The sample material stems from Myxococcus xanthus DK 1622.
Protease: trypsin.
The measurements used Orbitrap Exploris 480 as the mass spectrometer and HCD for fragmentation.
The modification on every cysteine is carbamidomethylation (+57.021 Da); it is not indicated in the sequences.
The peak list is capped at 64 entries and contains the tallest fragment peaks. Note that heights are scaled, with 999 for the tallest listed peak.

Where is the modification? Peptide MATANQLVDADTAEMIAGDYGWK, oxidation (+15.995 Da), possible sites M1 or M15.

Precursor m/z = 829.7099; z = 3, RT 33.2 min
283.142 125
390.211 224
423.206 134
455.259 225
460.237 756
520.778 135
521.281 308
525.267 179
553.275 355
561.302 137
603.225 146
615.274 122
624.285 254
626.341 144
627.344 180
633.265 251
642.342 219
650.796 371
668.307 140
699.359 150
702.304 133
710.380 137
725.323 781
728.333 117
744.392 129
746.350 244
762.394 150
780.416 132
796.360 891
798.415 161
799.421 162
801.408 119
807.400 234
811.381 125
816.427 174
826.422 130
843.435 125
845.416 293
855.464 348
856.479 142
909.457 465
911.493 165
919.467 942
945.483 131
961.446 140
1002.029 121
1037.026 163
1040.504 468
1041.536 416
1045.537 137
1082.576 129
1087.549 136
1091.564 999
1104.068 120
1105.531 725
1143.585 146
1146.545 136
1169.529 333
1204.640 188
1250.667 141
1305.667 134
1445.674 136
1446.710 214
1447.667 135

It is on M1, making the peptide M(ox)ATANQLVDADTAEMIAGDYGWK. ion(s): b6 at 633.265, b7 at 746.350 and b8 at 845.416 | fits: M1 | does not fit: M15.

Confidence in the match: 99%
Assignments: 390.211: y3 | 455.259: NQLV internal | 553.275: y4 | 633.265: b6 | 668.307: y5 | 725.323: y6 | 728.333: b7-H2O | 746.350: b7 | 796.360: y7 | 845.416: b8 | 909.457: y8 | 1169.529: y10